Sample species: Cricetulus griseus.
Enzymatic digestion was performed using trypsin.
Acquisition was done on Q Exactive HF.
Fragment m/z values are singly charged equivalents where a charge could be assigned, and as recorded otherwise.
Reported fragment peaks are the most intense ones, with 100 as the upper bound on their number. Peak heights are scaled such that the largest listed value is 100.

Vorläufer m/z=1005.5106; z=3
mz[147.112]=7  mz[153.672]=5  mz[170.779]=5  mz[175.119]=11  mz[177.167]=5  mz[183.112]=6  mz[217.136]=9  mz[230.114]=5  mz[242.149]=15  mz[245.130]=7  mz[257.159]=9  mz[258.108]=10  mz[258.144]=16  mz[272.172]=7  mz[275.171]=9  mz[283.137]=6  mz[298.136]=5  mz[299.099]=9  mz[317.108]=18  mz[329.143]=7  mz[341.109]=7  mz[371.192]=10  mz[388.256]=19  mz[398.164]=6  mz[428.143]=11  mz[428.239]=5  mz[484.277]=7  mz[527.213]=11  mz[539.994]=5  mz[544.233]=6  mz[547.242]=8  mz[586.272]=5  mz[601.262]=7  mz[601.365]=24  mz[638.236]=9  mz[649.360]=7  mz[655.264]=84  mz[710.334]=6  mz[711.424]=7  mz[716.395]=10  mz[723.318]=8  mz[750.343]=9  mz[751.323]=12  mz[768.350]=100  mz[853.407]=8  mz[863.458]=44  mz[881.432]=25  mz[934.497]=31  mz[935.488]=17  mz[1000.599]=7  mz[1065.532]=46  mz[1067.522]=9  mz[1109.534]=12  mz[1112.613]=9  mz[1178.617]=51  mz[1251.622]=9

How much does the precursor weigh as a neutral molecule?
The value is 3013.510 Da, the product of (m/z − 1.00728) and 3.

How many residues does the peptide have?
28 residues long.

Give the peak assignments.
[(147.112, "y1"), (275.171, "y2"), (388.256, "y3"), (601.365, "y5"), (716.395, "y6"), (863.458, "y7"), (934.497, "y8"), (1065.532, "y9"), (1178.617, "y10"), (298.136, "b3"), (527.213, "b5"), (655.264, "b6"), (768.350, "b7"), (881.432, "b8"), (1251.622, "b11"), (257.159, "y2-H2O"), (258.144, "y2-NH3"), (638.236, "b6-NH3"), (750.343, "b7-H2O"), (751.323, "b7-NH3"), (183.112, "a2"), (217.136, "int. IM-CO"), (230.114, "int. QE-CO"), (242.149, "int. QL"), (245.130, "int. IM"), (258.108, "int. QE"), (299.099, "int. SDN-H2O"), (317.108, "int. SDN"), (329.143, "int. DNV"), (371.192, "int. LQE"), (484.277, "int. LLQE")]

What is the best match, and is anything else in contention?
[Gln->pyro-Glu]-QVSDNQLLLQELGSGDGVIMAFDNVLQK (confidence 99%)

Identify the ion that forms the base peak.
That peak, m/z 768.350, is b7: the first 7 residues (QVSDNQL), charge 1+.